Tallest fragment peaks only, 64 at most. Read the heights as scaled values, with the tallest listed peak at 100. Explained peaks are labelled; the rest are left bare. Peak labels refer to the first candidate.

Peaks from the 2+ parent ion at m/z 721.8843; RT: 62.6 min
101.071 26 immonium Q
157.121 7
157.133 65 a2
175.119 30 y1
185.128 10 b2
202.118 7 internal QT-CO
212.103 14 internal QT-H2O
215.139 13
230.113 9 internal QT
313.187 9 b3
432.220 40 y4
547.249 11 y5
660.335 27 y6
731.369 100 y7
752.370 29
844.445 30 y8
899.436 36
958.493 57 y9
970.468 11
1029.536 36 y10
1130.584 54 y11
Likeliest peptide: AIQTANIALDAADR
P(correct): 99%
Also possible: none in contention
Modified residues: none
Monoisotopic mass: 1441.7525 Da
Bond coverage: 10 of 13
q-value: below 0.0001
Precursor neutral mass: 1441.754 Da
Order taken from the database: A1-I2, A11-D13

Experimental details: The sample is from Microbacterium sp. Conditions of this sample: strain: Viu2A. The digestion used trypsin. The data come from Q Exactive HF.